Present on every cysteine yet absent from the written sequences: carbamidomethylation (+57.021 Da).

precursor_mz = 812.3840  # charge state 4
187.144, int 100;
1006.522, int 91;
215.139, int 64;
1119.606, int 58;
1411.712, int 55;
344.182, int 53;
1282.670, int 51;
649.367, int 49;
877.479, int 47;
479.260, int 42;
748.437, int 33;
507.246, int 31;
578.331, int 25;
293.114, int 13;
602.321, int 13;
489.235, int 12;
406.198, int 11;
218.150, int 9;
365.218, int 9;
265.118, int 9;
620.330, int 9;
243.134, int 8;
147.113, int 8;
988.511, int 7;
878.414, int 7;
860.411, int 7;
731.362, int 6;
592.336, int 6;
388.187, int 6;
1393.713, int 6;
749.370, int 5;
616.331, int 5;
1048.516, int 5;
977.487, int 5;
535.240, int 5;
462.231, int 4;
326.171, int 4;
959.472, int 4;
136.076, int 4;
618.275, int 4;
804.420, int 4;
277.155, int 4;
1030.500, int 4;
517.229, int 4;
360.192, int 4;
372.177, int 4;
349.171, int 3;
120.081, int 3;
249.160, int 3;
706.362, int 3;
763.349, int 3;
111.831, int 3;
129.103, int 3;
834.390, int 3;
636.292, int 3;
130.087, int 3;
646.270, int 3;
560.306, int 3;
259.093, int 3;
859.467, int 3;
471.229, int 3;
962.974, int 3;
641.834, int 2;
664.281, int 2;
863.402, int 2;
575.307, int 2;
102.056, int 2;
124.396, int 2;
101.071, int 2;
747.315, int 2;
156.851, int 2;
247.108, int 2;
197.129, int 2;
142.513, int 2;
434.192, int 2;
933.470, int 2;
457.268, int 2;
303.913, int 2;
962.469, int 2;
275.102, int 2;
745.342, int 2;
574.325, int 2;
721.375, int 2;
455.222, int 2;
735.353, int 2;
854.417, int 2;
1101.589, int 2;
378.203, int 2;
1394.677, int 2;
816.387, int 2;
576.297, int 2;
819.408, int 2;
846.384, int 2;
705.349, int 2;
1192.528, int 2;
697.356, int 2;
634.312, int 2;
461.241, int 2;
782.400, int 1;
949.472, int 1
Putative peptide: HKQSGGSVGALEELENAFSLAEESCPGISDK, probability 0.90
Calculated monoisotopic mass: 3245.5147 Da
Share of listed intensity explained: 5%
Cleavages seen: 9 of 30
Organism: Mus musculus
Neutral mass: 3245.507 Da
Peaks accounted for:
mz,ion
101.071,imm Q
102.056,imm E
120.081,imm F
129.103,y1-H2O+
130.087,y1-NH3+
147.113,y1+
349.171,y3+
455.222,b10++
576.297,b12++
616.331,y6+
697.356,b14++
854.417,b17++
863.402,y8+
962.469,b19-H2O++
962.974,b19-NH3++
1192.528,y11+
1393.713,b14+

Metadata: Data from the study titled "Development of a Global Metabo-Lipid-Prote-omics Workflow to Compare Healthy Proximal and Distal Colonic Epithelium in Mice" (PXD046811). The sample under study is from Mus musculus. Recorded for this sample: genotype: wild type; health: healthy. The enzyme used for digestion was trypsin. MS/MS on Q Exactive HF-X, fragmentation by HCD.